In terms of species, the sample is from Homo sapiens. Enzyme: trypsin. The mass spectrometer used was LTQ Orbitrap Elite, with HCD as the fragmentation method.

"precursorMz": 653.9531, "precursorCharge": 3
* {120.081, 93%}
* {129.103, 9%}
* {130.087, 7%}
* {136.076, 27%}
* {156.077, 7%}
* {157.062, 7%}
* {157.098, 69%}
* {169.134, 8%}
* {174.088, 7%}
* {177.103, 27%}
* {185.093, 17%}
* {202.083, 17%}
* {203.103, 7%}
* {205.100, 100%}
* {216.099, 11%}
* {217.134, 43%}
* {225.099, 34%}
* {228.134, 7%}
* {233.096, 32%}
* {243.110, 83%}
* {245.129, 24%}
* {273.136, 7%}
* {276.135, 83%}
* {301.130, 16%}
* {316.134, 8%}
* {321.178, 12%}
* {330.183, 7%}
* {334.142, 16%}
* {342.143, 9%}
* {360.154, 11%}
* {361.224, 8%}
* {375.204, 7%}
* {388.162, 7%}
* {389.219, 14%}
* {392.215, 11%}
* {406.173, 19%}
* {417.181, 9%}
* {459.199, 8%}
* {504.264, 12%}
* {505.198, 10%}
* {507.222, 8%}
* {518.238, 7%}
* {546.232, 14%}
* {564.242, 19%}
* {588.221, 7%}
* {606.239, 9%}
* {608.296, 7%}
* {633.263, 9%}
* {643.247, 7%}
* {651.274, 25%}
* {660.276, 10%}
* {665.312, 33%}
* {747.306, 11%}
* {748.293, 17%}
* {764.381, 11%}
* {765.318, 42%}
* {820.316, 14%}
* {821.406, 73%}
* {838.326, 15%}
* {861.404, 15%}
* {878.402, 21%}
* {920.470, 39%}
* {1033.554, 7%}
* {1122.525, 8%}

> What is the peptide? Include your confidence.
TMTTNSSDPFLNSGTYHS (confidence 0.99)

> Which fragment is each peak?
| m/z | ion |
|---|---|
| 243.110 | y2 |
| 406.173 | y3 |
| 507.222 | y4 |
| 564.242 | y5 |
| 651.274 | y6 |
| 765.318 | y7 |
| 878.402 | y8 |
| 1122.525 | y10 |
| 233.096 | b2 |
| 334.142 | b3 |
| 838.326 | b8 |
| 225.099 | y2-H2O |
| 388.162 | y3-H2O |
| 546.232 | y5-H2O |
| 633.263 | y6-H2O |
| 747.306 | y7-H2O |
| 748.293 | y7-NH3 |
| 316.134 | b3-H2O |
| 417.181 | b4-H2O |
| 820.316 | b8-H2O |
| 205.100 | a2 |
| 174.088 | internal-NS-CO |
| 185.093 | internal-TT-H2O |
| 202.083 | internal-NS |
| 203.103 | internal-TT |
| 216.099 | internal-TN |
| 217.134 | internal-PF-CO |
| 228.134 | internal-LN |
| 245.129 | internal-PF |
| 273.136 | internal-YH-CO |
| 301.130 | internal-YH |
| 360.154 | internal-DPF |
| 375.204 | internal-FLN |
| 459.199 | internal-GTYH |
| 120.081 | Imm-F |
| 136.076 | Imm-Y |